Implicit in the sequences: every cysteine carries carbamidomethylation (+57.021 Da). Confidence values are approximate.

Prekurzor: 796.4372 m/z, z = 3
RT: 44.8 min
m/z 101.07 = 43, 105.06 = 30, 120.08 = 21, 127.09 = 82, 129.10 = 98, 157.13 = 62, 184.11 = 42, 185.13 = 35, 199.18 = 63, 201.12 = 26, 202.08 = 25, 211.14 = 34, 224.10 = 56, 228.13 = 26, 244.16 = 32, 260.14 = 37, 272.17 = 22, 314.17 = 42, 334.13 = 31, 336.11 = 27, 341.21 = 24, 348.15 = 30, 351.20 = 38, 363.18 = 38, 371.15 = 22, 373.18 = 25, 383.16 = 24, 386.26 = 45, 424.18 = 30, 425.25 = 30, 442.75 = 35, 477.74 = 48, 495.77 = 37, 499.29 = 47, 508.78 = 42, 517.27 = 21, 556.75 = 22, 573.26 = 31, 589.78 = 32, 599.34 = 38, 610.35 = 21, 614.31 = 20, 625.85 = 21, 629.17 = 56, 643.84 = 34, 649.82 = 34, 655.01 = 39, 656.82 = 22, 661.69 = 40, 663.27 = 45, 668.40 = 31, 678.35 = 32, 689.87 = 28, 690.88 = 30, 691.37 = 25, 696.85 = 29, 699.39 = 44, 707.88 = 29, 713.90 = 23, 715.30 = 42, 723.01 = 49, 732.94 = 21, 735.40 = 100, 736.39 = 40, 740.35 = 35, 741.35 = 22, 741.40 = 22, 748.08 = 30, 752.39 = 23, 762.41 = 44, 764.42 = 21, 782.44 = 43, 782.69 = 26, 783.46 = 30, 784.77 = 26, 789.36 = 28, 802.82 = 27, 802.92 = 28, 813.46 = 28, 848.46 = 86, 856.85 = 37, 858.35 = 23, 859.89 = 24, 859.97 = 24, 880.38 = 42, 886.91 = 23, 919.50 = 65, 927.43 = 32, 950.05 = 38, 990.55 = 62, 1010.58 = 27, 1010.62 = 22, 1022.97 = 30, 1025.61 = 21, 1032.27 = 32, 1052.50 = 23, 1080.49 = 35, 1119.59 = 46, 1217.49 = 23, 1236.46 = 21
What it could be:
* LKDLEALLNSK[Carbamyl]EAALSTALSEK (confidence 0.40)
* other (confidence 0.60)
Neutral mass: 2386.290 Da
Explained peaks:
129.10 y1-H2O
363.18 y3
495.77 y10^2+
599.34 b5
625.85 b11-H2O^2+
690.88 b12-NH3^2+
699.39 b12^2+
735.40 y7
783.46 b7
802.92 y15^2+
848.46 y8
919.50 y9
990.55 y10
1010.58 b9
1119.59 y11

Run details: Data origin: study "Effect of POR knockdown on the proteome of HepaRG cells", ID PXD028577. The analysed material came from Homo sapiens. Sample conditions: strain: HepaRG; material: differentiated HepaRG cells. The enzyme used for digestion was trypsin. Acquisition was done on 6550 iFunnel Q-TOF LC/MS.